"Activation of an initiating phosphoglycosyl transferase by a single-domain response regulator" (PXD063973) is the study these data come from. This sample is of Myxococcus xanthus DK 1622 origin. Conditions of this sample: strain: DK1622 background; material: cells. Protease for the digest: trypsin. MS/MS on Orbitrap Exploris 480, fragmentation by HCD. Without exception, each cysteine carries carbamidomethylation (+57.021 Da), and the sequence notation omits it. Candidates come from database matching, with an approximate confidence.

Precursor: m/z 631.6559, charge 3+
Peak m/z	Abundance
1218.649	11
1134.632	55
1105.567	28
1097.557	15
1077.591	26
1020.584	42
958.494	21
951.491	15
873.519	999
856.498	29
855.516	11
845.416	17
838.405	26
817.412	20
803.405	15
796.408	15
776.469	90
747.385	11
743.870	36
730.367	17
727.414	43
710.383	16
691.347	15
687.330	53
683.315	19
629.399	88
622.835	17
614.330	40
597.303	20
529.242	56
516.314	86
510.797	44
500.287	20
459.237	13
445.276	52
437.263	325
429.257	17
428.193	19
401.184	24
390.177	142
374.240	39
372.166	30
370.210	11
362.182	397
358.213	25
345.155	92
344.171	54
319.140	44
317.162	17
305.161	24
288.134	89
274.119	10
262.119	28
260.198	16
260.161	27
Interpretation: TPMAQPGLPVEHDLFIQ
Estimated probability: 75%
Peak identities: 529.242 = b5+ | 687.330 = b13++ | 743.870 = b14++ | 260.161 = y2+ | 401.184 = b4+ | 597.303 = y10-NH3++ | 817.412 = b15++ | 683.315 = b7+ | 1097.557 = y9+ | 796.408 = b8+